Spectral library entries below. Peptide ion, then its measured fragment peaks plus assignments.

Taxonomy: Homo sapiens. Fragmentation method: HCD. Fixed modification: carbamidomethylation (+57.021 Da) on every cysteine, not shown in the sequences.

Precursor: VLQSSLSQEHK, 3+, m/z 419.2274
127.051 76
129.103 95 y1-H2O
131.118 35
147.113 46 y1
149.024 562
167.034 45
173.056 89
185.165 999 a2
213.160 322 b2
216.098 94 internal-QS
242.151 163 internal-LQ
249.161 35
277.156 35
284.009 47
284.172 94 y2
288.083 71
304.162 144
314.653 86 y5++
371.194 45 y6++
379.695 34
380.189 43
397.766 44
414.714 41 y7++
429.231 145
449.248 79
458.230 281 y8++
496.999 36
504.251 38
504.746 94
513.256 467 y9-H2O++
513.752 904 y9-NH3++
516.243 93
522.262 484 y9++
543.284 91
561.291 36
578.802 352 y10++
628.307 274 y5
741.377 32
828.422 111 y7
915.452 170 y8
Posterior probability: 0.99

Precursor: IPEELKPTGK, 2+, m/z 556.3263
110.072 25
129.103 137 y1-H2O
130.087 26 y1-NH3
136.076 23
147.113 36 y1
171.149 70
175.120 17
183.149 17 a2
197.044 18
199.108 31 internal-PT
203.547 16
204.135 26 y2
215.138 18
223.155 84
227.103 117 internal-PE
251.151 99
261.099 17
272.172 22
274.092 35
302.087 22
356.146 83 internal-PEE
390.547 23
402.234 169 y4
469.230 91 b4
490.775 23 y9-H2O++
499.780 999 y9++
515.264 33
530.330 32 y5
597.320 43
597.985 22
598.310 30
624.849 79
643.417 36 y6
687.375 30
741.368 23
772.459 133 y7
787.387 26
901.507 152 y8
915.489 106
998.551 211 y9
Posterior probability: 0.99

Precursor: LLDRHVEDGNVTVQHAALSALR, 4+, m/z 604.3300
110.072 565 imm(H)
129.102 71
133.086 68
157.134 104
172.072 74 internal-GN
173.129 127 internal-VT-CO
175.119 255 y1
185.165 593
201.124 148 internal-VT
209.105 108 internal-HA
213.160 158
232.142 63
249.099 77
287.099 62 internal-DGN
353.723 72
359.242 73 y3
419.751 71 y8++
446.274 232 y4
455.300 65
498.303 152 b4
522.282 75 internal-LDRH
559.359 400 y5
575.288 158 b10++
585.274 62
630.395 887 y6
635.364 406 b5
651.325 73
666.340 132 b12-H2O++
701.432 999 y7
734.430 129 b6
766.350 124
838.492 562 y8
937.415 62
949.518 101 y9-NH3
966.552 273 y9
978.500 105 b8
1065.614 111 y10
1149.584 76
1166.672 122 y11
1364.666 60
Posterior probability: 0.99

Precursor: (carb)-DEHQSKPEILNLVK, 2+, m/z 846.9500
126.055 136
129.102 557 y1-H2O
130.086 209 y1-NH3
136.075 229
138.054 361
147.113 459 y1
159.076 228
175.118 303
185.164 127
204.086 135
228.133 110 internal-LN
246.181 129 y2
267.110 253 internal-EH
340.186 206 internal-PEI
425.141 461 b3
442.168 128
542.306 341
553.198 498 b4
640.236 259 b5
657.335 129
659.313 317 b11-NH3++
703.405 409 y12++
710.366 109
712.382 124
767.933 296 y13++
768.325 240 b6
825.453 500
838.435 417 p-NH3++
871.465 123
899.446 852
925.566 760 y8
926.581 305
942.494 112
1029.531 115
1030.535 119
1053.670 261 y9
1126.586 999
1140.701 340 y10
1184.470 114
1268.758 232 y11
Posterior probability: 0.99